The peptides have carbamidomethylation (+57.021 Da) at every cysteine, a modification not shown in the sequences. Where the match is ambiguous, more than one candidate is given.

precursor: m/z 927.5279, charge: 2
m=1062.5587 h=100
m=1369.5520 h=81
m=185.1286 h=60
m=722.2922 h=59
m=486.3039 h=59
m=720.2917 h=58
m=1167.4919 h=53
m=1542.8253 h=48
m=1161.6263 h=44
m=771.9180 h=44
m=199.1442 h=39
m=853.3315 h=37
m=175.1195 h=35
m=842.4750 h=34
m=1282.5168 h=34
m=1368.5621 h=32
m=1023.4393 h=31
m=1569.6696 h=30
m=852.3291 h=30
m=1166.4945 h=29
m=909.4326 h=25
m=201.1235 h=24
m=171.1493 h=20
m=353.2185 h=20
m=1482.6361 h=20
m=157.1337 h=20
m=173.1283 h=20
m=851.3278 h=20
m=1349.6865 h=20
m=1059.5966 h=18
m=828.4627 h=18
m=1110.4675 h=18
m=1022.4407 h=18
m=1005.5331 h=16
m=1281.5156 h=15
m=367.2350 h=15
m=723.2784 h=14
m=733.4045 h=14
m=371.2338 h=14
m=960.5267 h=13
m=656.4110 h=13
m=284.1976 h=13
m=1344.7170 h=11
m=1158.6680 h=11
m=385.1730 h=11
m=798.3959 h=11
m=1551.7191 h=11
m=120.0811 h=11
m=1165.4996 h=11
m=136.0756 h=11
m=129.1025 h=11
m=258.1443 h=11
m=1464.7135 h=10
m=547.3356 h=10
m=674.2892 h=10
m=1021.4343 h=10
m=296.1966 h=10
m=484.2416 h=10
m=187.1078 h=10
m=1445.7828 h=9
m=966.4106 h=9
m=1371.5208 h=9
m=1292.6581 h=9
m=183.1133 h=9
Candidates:
1. VVLPTGEVVQVGEPFRK	0.99
Elemental formula: C85H140N22O24 | Theoretical neutral mass: 1853.0411 Da | Explained intensity: 18% | Observed mass: 1853.041 Da | Residues whose order the peaks leave open: G6-E7, Q10-V11, G12-E13, P14-K17
Fragment assignments:
120.0811 → immonium F
129.1025 → y1-H2O
171.1493 → a2
199.1442 → b2
547.3356 → y4
733.4045 → y6
771.9180 → y14(2+)
828.4627 → y15(2+)
960.5267 → y8
1059.5966 → y9
1158.6680 → y10
1344.7170 → y12
1445.7828 → y13
1542.8253 → y14

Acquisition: Experimental condition: organism: Metallosphaera javensis; material: whole cells; treatment: none (host monoculture). Proteins were cut into peptides with trypsin. Acquired on Orbitrap Exploris 480 with HCD.